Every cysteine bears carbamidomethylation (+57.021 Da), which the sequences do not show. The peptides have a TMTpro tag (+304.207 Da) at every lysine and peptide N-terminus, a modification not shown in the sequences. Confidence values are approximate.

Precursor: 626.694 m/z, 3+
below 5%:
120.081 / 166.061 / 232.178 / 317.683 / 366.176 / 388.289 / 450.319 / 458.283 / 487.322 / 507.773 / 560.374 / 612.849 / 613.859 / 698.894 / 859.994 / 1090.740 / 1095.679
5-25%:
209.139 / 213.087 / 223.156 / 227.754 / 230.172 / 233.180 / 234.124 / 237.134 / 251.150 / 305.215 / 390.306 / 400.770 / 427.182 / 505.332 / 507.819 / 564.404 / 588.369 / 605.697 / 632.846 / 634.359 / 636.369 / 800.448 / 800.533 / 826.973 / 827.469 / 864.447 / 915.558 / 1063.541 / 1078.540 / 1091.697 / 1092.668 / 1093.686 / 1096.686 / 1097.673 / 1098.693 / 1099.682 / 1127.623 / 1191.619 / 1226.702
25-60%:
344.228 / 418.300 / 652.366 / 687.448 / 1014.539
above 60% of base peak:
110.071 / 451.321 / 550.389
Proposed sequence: ISM(ox)PDVDLHVK (confidence 0.99)
Mods: oxidation on M3; Explained intensity: 80%; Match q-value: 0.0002; Protein: Neuroblast differentiation-associated protein AHNAK (AHNAK, Q09666); Location: 697-707; Taxon: Homo sapiens; Residues whose order the peaks leave open: P4-D5
Labelled peaks: y1 = 451.321, y2 = 550.389, y3 = 687.448, y3^2+ = 344.228, y4 = 800.533, y4^2+ = 400.770, y5 = 915.558, y5^2+ = 458.283, y6^2+ = 507.819, y8 = 1226.702, y8^2+ = 613.859, b1 = 418.300, b2 = 505.332, b3 = 652.366, b5 = 864.447, b7 = 1078.540, b8 = 1191.619, b2-H2O = 487.322, b3-CH4SO = 588.369, b3-H2O = 634.359, b5-CH4SO = 800.448, b7-CH4SO = 1014.539, b8-CH4SO = 1127.623, a1 = 390.306, internal HV-CO = 209.139, internal PD = 213.087, internal LH-CO = 223.156, internal HV = 237.134, internal LH = 251.150, internal DLH = 366.176, internal PDVD = 427.182, H immonium = 110.071, cleaved tag = 305.215

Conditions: Taxon: Homo sapiens. Sample conditions: material: cells. Protein digestion was performed with trypsin. Fragmentation was carried out by HCD.